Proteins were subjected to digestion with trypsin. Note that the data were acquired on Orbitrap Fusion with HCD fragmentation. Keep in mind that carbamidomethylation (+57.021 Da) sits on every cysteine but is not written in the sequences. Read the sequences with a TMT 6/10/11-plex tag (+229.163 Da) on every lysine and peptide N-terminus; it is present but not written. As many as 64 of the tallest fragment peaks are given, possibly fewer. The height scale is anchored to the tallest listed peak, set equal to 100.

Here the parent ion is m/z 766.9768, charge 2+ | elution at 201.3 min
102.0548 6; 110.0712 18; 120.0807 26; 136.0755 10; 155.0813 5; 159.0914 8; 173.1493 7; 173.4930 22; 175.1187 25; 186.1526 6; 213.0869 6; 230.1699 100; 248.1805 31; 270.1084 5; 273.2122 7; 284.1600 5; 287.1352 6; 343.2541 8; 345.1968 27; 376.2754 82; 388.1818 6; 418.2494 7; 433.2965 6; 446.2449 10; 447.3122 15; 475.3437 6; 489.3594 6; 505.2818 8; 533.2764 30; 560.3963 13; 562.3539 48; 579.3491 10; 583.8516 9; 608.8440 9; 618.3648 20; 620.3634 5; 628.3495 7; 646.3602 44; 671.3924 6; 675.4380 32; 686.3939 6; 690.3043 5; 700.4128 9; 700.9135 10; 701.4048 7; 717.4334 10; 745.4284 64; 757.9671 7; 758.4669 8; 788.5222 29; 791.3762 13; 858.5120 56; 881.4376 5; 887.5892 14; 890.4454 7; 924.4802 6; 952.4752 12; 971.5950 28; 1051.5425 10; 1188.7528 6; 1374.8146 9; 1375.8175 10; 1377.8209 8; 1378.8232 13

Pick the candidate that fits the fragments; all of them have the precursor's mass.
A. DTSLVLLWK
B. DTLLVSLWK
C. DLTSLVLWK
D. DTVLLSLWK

A, peptide DTSLVLLWK.

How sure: 0.99
Marked peaks: 159.09: W immonium | 230.17: tag ion | 345.20: b1 | 376.28: y1 | 418.25: a2 | 446.24: b2 | 505.28: a3 | 533.28: b3 | 562.35: y2 | 618.36: a4 | 628.35: b4-H2O | 646.36: b4 | 675.44: y3 | 717.43: a5 | 745.43: b5 | 757.97: precursor-H2O²⁺ | 758.47: precursor-NH3²⁺ | 788.52: y4 | 858.51: b6 | 887.59: y5 | 971.60: b7 | 1188.75: y8
Probable co-eluting peptide: LYNTCAVFGPDGTLLAK [z=3] - 447.31: y2 | 560.40: y3 | 620.36: b3 | 881.44: b5 | 952.48: b6 | 1051.54: b7